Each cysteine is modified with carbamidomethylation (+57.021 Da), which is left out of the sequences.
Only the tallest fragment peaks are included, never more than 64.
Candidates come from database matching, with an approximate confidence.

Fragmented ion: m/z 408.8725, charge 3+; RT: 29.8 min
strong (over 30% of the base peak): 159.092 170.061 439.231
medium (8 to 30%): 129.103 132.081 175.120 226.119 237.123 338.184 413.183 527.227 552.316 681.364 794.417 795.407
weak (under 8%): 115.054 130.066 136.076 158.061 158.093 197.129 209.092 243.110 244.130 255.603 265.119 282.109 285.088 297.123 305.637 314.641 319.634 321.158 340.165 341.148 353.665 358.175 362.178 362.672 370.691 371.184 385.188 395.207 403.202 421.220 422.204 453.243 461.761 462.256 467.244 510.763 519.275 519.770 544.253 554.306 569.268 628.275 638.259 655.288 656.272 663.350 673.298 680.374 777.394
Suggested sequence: WDKNQ(deam)ITYR
Match probability: 85%
Lower-ranked matches: WDKN(deam)QITYR (confidence 15%)
These differ only in where the modification sits.
Mods: deamidation on Q5
Calculated monoisotopic mass: 1223.5935 Da
Precursor mass error: +1.8 ppm
Intensity explained: 60%
Bonds covered: 8 of 8
From protein: 72 kDa type IV collagenase (MMP2, P08253)
Marked peaks, assuming the first: {"immonium Y": 136.076, "y1-NH3": 158.093, "immonium W": 159.092, "y1": 175.120, "internal TY-CO": 237.123, "internal DK": 244.130, "internal TY": 265.119, "y2-NH3": 321.158, "y2": 338.184, "internal DKN": 358.175, "p-NH3 3+": 403.202, "b3-NH3": 413.183, "y3-H2O": 421.220, "y3-NH3": 422.204, "y3": 439.231, "y7-H2O 2+": 453.243, "y7 2+": 462.256, "y8-H2O 2+": 510.763, "y8 2+": 519.770, "b4-NH3": 527.227, "b4": 544.253, "y4": 552.316, "b5-H2O": 655.288, "b5-NH3": 656.272, "y5-H2O": 663.350, "b5": 673.298, "y5": 681.364, "y6-H2O": 777.394, "y6": 795.407}

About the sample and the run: The material is from Homo sapiens. The proteins underwent trypsin digestion. Tandem mass spectra were obtained by HCD.